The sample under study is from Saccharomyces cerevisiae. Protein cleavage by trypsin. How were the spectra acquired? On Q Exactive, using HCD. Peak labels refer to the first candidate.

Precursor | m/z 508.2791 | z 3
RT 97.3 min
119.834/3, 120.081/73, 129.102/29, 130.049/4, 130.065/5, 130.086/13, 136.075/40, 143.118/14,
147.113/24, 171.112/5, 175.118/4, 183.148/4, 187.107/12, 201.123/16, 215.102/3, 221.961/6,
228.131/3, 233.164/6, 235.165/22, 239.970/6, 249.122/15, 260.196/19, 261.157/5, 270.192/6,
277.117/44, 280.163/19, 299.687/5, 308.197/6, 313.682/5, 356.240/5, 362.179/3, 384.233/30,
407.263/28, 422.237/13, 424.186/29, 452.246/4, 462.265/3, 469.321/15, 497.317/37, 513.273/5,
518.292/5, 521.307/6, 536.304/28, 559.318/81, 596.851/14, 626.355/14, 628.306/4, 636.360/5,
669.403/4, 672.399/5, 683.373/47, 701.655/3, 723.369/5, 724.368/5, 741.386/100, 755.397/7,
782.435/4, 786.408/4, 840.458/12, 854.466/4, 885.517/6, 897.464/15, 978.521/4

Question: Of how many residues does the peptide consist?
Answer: It has 12 residues.

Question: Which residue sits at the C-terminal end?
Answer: That is lysine (K).

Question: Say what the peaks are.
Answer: immonium F 120.08, y1-H2O 129.10, y1-NH3 130.09, y1 147.11, int DV-CO 187.11, int DV 215.10, int NL 228.13, int FI-CO 233.16, int FE-CO 249.12, y2 260.20, int FI 261.16, b2 270.19, int FE 277.12, b5++ 313.68, a3 356.24, b3 384.23, y3 407.26, int FEF 424.19, a4 469.32, b4 497.32, int RNLE 513.27, y4-H2O 518.29, y4 536.30, b5 626.36, y5 683.37, b6-H2O 723.37, b6-NH3 724.37, b6 741.39, y6 782.44, b7 840.46, y7 897.46

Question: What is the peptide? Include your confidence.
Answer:
1. IRNLEDVFEFIK [high, 99%]